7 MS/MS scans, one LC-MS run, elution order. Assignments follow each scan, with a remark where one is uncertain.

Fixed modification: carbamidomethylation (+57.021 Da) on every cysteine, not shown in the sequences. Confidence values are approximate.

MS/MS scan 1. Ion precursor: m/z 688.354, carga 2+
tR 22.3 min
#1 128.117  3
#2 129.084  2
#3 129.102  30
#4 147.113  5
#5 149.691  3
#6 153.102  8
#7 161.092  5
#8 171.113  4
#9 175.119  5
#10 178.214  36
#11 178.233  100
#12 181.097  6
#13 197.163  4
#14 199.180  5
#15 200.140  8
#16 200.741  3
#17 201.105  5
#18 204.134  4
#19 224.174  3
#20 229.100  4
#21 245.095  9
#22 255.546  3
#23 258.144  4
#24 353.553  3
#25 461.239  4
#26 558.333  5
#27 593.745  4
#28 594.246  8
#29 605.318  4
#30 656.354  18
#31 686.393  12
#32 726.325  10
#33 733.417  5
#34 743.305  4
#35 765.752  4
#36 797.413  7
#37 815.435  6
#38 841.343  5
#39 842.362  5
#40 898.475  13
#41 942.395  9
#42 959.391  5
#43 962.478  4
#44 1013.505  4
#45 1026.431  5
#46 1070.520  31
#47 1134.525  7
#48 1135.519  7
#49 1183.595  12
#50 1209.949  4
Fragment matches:
  175.119 y1
  558.333 y5
  686.393 y7
  815.435 y8
  962.478 y9
  1134.525 y11
  797.413 y8-H2O
  898.475 y9-CH4SO
  1013.505 y10-CH4SO
  1070.520 y11-CH4SO
  224.174 b2-H2O
  1183.595 b12-H2O
  656.354 precursor-CH4SO^2+
  1135.519 y11 M+1
Putative peptide: KIGDM[Oxidation]EGAAAIQR
Match confidence: fairly high
Formula: C56H98N18O20S
Explained intensity: 29%
Bond coverage: 6 of 12
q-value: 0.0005

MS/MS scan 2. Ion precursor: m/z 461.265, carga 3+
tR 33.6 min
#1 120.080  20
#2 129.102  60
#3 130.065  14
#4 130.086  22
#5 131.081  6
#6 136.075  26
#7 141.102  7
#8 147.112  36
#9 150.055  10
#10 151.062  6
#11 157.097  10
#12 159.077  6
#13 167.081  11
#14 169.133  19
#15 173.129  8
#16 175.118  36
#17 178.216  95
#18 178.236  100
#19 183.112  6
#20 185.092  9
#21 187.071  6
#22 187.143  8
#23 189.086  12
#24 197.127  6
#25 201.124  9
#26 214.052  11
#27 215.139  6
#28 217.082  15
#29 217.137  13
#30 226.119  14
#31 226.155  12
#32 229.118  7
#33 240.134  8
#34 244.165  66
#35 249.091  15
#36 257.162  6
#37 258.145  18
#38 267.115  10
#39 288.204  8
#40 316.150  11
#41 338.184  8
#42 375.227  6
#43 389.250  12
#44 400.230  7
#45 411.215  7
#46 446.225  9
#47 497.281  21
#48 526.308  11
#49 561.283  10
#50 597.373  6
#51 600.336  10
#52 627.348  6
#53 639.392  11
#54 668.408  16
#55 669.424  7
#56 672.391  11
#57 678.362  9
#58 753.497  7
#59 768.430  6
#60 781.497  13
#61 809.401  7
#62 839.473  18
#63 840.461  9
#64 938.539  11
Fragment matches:
  175.118 y1
  288.204 y2
  389.250 y3
  526.308 y4
  639.392 y5
  768.430 y6
  839.473 y7
  938.539 y8
  627.348 y11^2+
Putative peptide: KSEVVAEIHTLR
Match confidence: fairly high
Formula: C60H104N18O19
Explained intensity: 12%
Bond coverage: 9 of 11
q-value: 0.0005

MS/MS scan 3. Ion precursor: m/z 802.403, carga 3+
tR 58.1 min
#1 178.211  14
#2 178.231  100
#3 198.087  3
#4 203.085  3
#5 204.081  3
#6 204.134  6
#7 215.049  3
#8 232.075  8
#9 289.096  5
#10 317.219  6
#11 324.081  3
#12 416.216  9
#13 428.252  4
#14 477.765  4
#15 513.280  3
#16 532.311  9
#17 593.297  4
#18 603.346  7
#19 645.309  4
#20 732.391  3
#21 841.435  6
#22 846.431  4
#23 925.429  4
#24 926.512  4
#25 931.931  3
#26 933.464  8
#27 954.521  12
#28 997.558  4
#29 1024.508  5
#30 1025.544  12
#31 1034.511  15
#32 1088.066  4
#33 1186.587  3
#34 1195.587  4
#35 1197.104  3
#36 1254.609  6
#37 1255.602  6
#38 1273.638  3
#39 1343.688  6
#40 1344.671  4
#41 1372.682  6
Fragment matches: -
Putative peptide: no peptide assigned

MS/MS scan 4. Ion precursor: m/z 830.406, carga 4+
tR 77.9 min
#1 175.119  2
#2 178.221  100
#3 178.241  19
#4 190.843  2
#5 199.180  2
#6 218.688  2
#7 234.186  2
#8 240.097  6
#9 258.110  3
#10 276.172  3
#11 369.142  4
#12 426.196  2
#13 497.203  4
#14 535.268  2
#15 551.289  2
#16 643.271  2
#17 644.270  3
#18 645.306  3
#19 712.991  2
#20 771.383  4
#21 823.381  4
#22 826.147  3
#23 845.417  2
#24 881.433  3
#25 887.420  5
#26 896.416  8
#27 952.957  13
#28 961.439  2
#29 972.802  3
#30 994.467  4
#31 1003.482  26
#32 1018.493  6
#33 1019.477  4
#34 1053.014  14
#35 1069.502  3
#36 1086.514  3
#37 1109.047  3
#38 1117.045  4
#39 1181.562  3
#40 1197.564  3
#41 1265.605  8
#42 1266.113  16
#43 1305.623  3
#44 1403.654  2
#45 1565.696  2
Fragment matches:
  175.119 y1
  551.289 y5
  881.433 y8
  1018.493 y9
  645.306 y11^2+
  896.416 y15^2+
  952.957 y16^2+
  1003.482 y17^2+
  1053.014 y18^2+
  1117.045 y19^2+
  1181.562 y20^2+
  1265.605 y22^2+
  1086.514 b9
  994.467 b26^3+
  823.381 y14-NH3^2+
  887.420 y15-H2O^2+
  240.097 b2-NH3
  369.142 b3-NH3
  497.203 b4-NH3
  644.270 b5-NH3
  771.383 b6-H2O
  1069.502 b9-NH3
  1197.564 b10-NH3
  826.147 precursor-NH3^4+
  258.110 int QE
  276.172 int FK
  426.196 int PAEQ
  1266.113 y22^2+ M+1
Putative peptide: QQEQFKPAEQVTLEPFERDHACVVGGYR
Match confidence: fairly high
Formula: C145H220N42O46S
Explained intensity: 51%
Bond coverage: 13 of 27
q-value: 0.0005

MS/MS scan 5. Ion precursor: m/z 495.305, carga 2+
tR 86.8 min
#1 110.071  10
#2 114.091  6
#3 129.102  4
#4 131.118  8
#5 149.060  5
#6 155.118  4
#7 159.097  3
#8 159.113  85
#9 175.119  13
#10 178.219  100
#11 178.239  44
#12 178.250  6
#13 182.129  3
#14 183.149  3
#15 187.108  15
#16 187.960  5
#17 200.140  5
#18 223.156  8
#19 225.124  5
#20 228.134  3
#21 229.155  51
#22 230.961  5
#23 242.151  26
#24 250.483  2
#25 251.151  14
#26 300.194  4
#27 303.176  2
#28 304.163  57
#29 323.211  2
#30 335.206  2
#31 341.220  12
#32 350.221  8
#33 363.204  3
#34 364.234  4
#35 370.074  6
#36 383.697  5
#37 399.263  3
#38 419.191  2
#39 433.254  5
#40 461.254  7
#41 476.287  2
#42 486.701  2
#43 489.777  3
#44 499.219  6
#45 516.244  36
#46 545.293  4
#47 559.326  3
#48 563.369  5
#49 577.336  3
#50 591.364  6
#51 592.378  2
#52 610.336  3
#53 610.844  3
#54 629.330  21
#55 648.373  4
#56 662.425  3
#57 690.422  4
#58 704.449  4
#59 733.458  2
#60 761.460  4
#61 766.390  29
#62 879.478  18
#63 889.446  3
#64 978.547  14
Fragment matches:
  229.155 y2
  300.194 y3
  363.204 b3
  476.287 b4
  577.336 b5
  690.422 b6
  761.460 b7
  114.091 y1-H2O
  559.326 b5-H2O
  335.206 a3
  662.425 a6
  733.458 a7
Putative peptide: KYAITLAPI
Match confidence: medium

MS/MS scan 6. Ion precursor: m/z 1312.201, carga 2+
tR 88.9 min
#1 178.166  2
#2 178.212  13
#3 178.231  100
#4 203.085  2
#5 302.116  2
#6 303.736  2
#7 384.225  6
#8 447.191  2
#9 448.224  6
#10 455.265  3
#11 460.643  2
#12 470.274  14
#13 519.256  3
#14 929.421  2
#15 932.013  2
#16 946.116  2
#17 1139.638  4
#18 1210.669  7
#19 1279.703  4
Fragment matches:
  448.224 y4
  519.256 y5
  470.274 b4
  1139.638 b11
  1210.669 b12
  932.013 b19^2+
  384.225 y4-CH4SO
  455.265 y5-CH4SO
  1279.703 precursor-CH4SO^2+
  302.116 int PGM[Oxidation]
Putative peptide: RVVDPSSIVSVAPVGGENVAAVAPGM[Oxidation]K selected as M+1
Match confidence: low

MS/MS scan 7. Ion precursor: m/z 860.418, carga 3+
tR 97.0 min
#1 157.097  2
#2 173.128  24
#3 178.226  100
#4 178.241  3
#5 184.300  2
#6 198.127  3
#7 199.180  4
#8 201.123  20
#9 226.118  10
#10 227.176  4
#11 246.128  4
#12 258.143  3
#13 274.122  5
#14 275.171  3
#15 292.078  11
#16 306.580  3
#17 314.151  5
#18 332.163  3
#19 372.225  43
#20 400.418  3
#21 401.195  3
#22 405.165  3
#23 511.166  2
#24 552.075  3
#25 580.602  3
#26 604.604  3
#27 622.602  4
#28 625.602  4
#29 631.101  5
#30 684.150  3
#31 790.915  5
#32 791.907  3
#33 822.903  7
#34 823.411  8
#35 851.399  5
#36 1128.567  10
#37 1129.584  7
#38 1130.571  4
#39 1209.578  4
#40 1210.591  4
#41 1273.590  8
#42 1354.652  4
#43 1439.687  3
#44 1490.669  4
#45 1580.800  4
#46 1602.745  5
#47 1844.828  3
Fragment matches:
  275.171 y2
  372.225 y3
  822.903 y15^2+
  201.123 b2
  332.163 b3
  258.143 y2-NH3
  1580.800 y15-CH4SO
  314.151 b3-H2O
  173.128 a2
  405.165 int MCL
  823.411 y15^2+ M+1
Putative peptide: TVMCLLTDPEGTHLGSAM[Oxidation]YIPQK selected as M+1
Match confidence: low

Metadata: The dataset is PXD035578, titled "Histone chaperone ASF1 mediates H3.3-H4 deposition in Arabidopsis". The sample was taken from Arabidopsis thaliana. The sample: strain: Col-0; method: IP-MS, 140 min gradient, Orbitrap. Digest: trypsin. Acquired with HCD fragmentation.